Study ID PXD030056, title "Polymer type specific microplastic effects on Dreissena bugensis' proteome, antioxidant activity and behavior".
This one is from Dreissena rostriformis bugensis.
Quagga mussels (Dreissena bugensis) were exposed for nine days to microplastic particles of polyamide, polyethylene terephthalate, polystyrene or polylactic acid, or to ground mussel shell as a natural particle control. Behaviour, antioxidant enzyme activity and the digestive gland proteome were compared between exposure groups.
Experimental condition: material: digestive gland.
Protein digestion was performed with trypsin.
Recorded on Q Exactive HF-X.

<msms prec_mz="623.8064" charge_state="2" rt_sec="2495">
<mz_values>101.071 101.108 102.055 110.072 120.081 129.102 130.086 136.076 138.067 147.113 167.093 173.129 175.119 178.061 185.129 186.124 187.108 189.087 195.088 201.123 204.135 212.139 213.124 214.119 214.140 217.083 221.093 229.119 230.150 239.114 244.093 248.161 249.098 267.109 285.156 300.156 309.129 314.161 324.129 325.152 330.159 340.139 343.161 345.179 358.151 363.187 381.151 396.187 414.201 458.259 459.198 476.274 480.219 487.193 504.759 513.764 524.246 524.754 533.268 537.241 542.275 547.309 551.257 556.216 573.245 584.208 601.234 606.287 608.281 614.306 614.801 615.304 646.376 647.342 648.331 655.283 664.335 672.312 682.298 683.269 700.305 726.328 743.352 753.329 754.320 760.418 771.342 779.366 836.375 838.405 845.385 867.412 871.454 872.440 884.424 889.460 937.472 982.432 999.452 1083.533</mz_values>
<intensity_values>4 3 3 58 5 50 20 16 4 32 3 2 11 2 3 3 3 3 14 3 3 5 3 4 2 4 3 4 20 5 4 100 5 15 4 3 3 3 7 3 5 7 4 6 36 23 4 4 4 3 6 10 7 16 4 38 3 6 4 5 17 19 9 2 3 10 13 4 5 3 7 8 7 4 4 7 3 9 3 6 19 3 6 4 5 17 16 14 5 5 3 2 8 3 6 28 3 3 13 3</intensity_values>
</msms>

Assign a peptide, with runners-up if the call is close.
YGHENVALDTK (confidence 99%)

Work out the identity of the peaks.
147.113: y1, 248.161: y2, 363.187: y3, 476.274: y4, 547.309: y5, 646.376: y6, 760.418: y7, 889.460: y8, 513.764: y9++, 1083.533: y10, 542.275: y10++, 221.093: b2, 358.151: b3, 487.193: b4, 601.234: b5, 700.305: b6, 771.342: b7, 884.424: b8, 999.452: b9, 129.102: y1-H2O, 130.086: y1-NH3, 230.150: y2-H2O, 345.179: y3-H2O, 458.259: y4-H2O, 871.454: y8-H2O, 872.440: y8-NH3, 504.759: y9-H2O++, 533.268: y10-H2O++, 340.139: b3-H2O, 584.208: b5-NH3, 682.298: b6-H2O, 753.329: b7-H2O, 754.320: b7-NH3, 982.432: b9-NH3, 330.159: a3, 459.198: a4, 573.245: a5, 672.312: a6, 614.801: p-H2O++, 167.093: internal GH-CO, 185.129: internal AL, 186.124: internal NV-CO, 189.087: internal DT-CO, 195.088: internal GH, 201.123: internal LD-CO, 214.119: internal NV, 217.083: internal DT, 229.119: internal LD, 239.114: internal HE-CO, 244.093: internal EN, 249.098: internal HE-H2O, 267.109: internal HE, 285.156: internal NVA, 300.156: internal ALD, 324.129: internal GHE, 325.152: internal ENV-H2O, 343.161: internal ENV, 381.151: internal HEN, 414.201: internal ENVA, 480.219: internal HENV, 101.108: imm. K, 102.055: imm. E, 110.072: imm. H, 136.076: imm. Y, 615.304: p-H2O++ iso1

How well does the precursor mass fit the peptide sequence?
theoretical_mz=623.8068; error=-0.6 ppm.

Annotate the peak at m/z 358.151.
That's b3 at m/z 358.151, in other words the first 3 residues (YGH), charge 1+.

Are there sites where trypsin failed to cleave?
Zero.